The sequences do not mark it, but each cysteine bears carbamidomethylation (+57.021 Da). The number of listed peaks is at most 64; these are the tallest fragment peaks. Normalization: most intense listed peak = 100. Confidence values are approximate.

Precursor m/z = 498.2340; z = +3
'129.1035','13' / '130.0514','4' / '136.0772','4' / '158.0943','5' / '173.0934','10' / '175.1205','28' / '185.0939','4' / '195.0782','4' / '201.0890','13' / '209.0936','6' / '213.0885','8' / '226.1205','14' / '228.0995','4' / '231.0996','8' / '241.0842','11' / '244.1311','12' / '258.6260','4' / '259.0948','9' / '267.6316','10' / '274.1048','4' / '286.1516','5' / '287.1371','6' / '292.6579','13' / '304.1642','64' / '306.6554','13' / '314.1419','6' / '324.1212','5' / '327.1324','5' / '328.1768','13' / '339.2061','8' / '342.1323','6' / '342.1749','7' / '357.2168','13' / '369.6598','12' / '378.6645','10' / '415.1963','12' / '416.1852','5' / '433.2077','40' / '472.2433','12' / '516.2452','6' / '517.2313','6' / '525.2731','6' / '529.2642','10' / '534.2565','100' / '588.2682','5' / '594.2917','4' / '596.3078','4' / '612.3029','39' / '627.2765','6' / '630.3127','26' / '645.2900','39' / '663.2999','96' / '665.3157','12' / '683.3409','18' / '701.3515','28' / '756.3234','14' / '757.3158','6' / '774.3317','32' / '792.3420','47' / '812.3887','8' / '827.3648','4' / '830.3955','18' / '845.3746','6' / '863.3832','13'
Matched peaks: y1 +R = 175.1205 | y2 +E = 304.1642 | y3 +E = 433.2077 | y4 +T = 534.2565 | y4^2+ = 267.6316 | y5 +E = 663.2999 | y6 +E = 792.3420 | y7 +A = 863.3832 | b2 +DK = 244.1311 | b3 +I = 357.2168 | b4 +D = 472.2433 | b5 +G = 529.2642 | b6 +T = 630.3127 | b7 +A = 701.3515 | b8 +E = 830.3955 | y1-NH3 = 158.0943 | y2-H2O = 286.1516 | y2-NH3 = 287.1371 | y3-H2O = 415.1963 | y3-NH3 = 416.1852 | y4-H2O = 516.2452 | y4-NH3 = 517.2313 | y4-H2O^2+ = 258.6260 | y5-H2O = 645.2900 | y6-H2O = 774.3317 | y7-H2O = 845.3746 | b2-H2O = 226.1205 | b3-H2O = 339.2061 | b6-H2O = 612.3029 | b6-H2O^2+ = 306.6554 | b7-H2O = 683.3409 | b7-H2O^2+ = 342.1749 | b8-H2O = 812.3887 | internal TA = 173.0934 | internal AE = 201.0890 | internal ET-H2O = 213.0885 | internal ET = 231.0996 | internal EE-H2O = 241.0842 | internal EE = 259.0948 | internal DGT = 274.1048
Best match: DKIDGTAEETEER
Match probability: 99%
Runners-up: none
Mods: none
Elemental formula: C59H97N17O28
Theoretical neutral mass: 1491.6689 Da
Matched intensity: 83%
Order not shown by the fragments: D1-K2

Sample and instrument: The sample was sourced from Homo sapiens. The proteins underwent trypsin digestion. Acquired with HCD fragmentation.